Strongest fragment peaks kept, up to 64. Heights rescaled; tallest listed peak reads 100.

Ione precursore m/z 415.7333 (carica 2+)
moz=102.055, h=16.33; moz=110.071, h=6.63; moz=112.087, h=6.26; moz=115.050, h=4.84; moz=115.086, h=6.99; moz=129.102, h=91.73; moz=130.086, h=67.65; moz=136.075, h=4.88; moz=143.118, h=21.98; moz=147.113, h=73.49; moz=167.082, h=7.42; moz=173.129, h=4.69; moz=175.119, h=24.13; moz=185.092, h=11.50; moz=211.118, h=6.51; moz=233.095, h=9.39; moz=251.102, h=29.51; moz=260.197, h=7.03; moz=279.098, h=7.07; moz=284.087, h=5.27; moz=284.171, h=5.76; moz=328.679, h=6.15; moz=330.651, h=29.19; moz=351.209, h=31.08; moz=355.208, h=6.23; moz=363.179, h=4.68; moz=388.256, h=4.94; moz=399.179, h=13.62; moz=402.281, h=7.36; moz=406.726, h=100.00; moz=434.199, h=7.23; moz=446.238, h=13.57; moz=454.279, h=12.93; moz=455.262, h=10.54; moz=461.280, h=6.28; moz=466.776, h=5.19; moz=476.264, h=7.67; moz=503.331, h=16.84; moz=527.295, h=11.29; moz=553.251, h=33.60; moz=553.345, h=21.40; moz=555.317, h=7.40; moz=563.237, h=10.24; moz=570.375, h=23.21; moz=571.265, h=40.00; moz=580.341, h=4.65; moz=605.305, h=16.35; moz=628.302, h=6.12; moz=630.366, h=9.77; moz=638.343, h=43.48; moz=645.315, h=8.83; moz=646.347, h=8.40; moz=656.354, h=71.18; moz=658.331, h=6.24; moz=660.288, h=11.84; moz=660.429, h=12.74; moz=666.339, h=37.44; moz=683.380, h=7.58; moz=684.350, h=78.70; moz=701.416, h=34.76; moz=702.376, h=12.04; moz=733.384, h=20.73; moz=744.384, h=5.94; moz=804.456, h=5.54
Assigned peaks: 102.055 is a1; 112.087 is immonium R-17; 129.102 is y1-18; 130.086 is y1-17; 147.113 is y1; 233.095 is a2; 260.197 is y2; 351.209 is y6(2+); 399.179 is b3-18; 406.726 is parent-18(2+); 553.251 is b5-18; 553.345 is y5-17; 570.375 is y5; 571.265 is b5; 656.354 is a6; 666.339 is b6-18; 684.350 is b6; 701.416 is y6
Call: EMRPGLK
P(correct): 90%
Modified residues: none | Molecular formula: C35H63N11O10S | Calculated monoisotopic mass: 829.4480 Da | Mass error: +4.9 ppm | Explained intensity: 60% | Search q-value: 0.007 | From protein: Phosphoribosylformylglycinamidine synthase subunit PurL (purL, B2UP02) | Protein positions: 249-255 | Species: Akkermansia muciniphila | Measured neutral mass: 829.452 Da
Looks chimeric with: ARELGMR, 2+, precursor 416.73. Ions: 175.119 is y1; 363.179 is y3; 476.264 is y4; 527.295 is b5; 605.305 is y5; 658.331 is b6

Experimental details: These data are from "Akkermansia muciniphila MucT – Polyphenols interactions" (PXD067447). Organism(s): Akkermansia muciniphila ATCC BAA-835. Recorded for this sample: strain: MucT (ATCC BAA-835); material: cells; medium: basal medium; treatment: vehicle control; time: 12 h. The peptides result from digestion with trypsin. The spectra come from Orbitrap Exploris 480, and fragmentation was by HCD.